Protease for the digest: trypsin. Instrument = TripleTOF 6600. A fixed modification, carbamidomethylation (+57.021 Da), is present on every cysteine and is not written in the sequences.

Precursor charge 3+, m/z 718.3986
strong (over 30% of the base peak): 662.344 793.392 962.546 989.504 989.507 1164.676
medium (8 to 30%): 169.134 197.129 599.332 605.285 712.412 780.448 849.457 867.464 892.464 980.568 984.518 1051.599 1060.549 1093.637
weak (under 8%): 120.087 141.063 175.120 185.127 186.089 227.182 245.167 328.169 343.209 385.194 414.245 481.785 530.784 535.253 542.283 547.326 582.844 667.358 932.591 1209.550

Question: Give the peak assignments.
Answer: 175.120 [y1], 662.344 [y6], 793.392 [y7], 892.464 [y8], 989.507 [y9], 1060.549 [y10], 530.784 [y10^2+], 667.358 [b6], 780.448 [b7], 867.464 [b8], 980.568 [b9], 1093.637 [b10], 547.326 [b10^2+], 1164.676 [b11], 582.844 [b11^2+], 328.169 [b3-H2O], 849.457 [b8-H2O], 962.546 [b9-H2O], 481.785 [b9-H2O^2+], 169.134 [internal-PV-CO], 185.127 [internal-AI], 197.129 [internal-PV]

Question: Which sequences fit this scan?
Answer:
#1 MTILHAISLLAPVMGSEITR, 0.99